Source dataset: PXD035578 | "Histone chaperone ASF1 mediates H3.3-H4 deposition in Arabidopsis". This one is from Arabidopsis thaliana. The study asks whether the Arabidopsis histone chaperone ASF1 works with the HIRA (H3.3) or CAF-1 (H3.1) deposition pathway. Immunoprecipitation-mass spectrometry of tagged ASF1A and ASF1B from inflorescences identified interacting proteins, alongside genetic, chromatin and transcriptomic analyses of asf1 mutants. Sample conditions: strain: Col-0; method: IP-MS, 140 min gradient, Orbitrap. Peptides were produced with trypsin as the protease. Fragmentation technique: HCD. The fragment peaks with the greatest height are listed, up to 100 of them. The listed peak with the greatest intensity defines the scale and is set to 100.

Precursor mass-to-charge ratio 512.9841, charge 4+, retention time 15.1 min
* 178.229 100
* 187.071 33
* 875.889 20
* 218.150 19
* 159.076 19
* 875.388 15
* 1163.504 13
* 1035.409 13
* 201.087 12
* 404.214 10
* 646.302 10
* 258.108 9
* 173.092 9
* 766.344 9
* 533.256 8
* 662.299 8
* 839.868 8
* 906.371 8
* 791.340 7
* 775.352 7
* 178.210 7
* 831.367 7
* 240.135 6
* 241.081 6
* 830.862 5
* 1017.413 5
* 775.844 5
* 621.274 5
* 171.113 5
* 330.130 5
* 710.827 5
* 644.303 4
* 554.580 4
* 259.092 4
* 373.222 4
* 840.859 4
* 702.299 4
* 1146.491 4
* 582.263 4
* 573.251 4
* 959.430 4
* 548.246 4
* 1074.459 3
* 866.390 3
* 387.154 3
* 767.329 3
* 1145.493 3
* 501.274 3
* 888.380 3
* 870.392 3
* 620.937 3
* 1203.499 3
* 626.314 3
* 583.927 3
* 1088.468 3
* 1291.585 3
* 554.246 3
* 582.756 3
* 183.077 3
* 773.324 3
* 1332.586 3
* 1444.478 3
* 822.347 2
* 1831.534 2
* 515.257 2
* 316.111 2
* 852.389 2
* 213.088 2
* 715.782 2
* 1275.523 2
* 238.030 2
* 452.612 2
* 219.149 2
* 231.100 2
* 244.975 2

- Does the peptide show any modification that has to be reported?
  None.

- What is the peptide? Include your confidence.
  IGEAEEEKKEDEEEGEAK
Match confidence: secure

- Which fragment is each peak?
  218.150: y(2) +AK, 404.214: y(4) +GE, 533.256: y(5) +E, 662.299: y(6) +E, 791.340: y(7) +E, 906.371: y(8) +D, 1035.409: y(9) +E, 1163.504: y(10) +K, 582.263: y(10)^2+, 1291.585: y(11) +K, 646.302: y(11)^2+, 710.827: y(12)^2+ +E, 775.352: y(13)^2+ +E, 839.868: y(14)^2+ +E, 875.388: y(15)^2+ +A, 583.927: y(15)^3+, 171.113: b(2) +IG, 773.324: y(7)-H2O, 1145.493: y(10)-H2O, 1146.491: y(10)-NH3, 573.251: y(10)-H2O^2+, 766.344: y(13)-H2O^2+, 830.862: y(14)-H2O^2+, 866.390: y(15)-H2O^2+, 621.274: b(11)-NH3^2+, 258.108: internal GEA, 330.130: internal EAE, 831.367: y(14)-H2O^2+ isotope, 875.889: y(15)^2+ isotope

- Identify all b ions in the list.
  b2.